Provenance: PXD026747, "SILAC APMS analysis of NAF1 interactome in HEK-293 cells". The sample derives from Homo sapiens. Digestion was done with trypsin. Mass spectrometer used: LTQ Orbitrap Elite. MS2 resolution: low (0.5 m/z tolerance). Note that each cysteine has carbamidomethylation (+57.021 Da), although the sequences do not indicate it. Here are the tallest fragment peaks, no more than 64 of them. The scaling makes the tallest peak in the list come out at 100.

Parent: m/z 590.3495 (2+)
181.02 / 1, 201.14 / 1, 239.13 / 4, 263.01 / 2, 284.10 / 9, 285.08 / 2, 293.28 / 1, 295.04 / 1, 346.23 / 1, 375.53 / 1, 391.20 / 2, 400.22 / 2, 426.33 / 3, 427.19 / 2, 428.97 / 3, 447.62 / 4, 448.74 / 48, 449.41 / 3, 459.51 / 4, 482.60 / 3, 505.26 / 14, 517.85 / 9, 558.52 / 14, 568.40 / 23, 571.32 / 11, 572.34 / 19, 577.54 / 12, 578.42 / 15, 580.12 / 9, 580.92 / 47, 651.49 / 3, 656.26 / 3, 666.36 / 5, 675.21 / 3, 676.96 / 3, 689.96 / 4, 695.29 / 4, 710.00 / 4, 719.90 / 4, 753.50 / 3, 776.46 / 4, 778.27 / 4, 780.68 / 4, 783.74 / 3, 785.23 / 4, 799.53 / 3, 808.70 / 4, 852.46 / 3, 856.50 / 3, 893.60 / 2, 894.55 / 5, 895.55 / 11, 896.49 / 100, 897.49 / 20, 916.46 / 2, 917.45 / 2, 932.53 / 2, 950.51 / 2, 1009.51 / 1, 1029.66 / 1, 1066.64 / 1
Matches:
#1 LGIPDAVSYIK(+4) (prob. 0.99)
Molecular formula: C55H86[2H]4N12O16 | Theoretical neutral mass: 1178.6849 Da | Precursor error: -0.4 ppm | Matched intensity: 51% | Backbone bonds with an ion: 5 of 10 | Species: Homo sapiens | Precursor neutral mass: 1178.684 Da | Order not fixed by the main ion series: L1-G2, D5-S8, I10-K11
Marked peaks:
799.53	y7
400.22	y7²⁺
896.49	y8
448.74	y8²⁺
505.26	y9²⁺
284.10	b3
753.50	b8
916.46	b9
580.92	prec-H2O²⁺
897.49	y8 M+1